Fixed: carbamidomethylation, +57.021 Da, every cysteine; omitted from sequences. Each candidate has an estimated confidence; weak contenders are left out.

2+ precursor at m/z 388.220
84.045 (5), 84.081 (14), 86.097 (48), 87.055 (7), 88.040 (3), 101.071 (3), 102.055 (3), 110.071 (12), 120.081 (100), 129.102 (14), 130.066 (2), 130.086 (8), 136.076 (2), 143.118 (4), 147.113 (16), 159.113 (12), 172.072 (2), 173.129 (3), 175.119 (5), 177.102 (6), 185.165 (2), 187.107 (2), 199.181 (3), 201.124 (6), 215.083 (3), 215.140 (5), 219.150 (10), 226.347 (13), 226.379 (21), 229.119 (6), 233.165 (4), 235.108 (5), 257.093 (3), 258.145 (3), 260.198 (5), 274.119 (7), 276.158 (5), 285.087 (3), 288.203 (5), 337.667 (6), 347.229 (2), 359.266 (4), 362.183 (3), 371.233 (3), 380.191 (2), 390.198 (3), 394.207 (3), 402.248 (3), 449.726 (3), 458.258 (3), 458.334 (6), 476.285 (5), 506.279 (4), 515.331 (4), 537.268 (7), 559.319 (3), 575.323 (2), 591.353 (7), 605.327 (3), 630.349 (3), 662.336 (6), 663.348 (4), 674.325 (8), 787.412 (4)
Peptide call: SIGLSNGK
Confidence: 0.60
Next best: TVEKGNK - 0.20; other - 0.20
The fragments do not clearly separate these candidates.
Observed mass: 774.425 Da
Fragment matches, taking the likeliest candidate: {"84.081": "immonium K-NH3", "86.097": "immonium L/I", "87.055": "immonium N", "129.102": "y1-H2O", "130.086": "y1-NH3", "147.113": "y1", "173.129": "a2", "187.107": "y2-NH3", "201.124": "b2", "258.145": "b3", "371.233": "b4", "458.258": "b5", "575.323": "y6"}
Likely co-fragmented peptide: FVEIHFNEK [z=3] - y2 276.158, y3 390.198, y4 537.268, y5 674.325, y6 787.412

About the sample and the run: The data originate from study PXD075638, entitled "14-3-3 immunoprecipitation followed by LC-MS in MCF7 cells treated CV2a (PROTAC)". The sample was sourced from Homo sapiens. Experimental condition: strain: MCF7; material: cells; extract: pan-14-3-3 immunoprecipitation. Peptides were produced with trypsin as the protease. MS/MS on Orbitrap Exploris 480, fragmentation by HCD.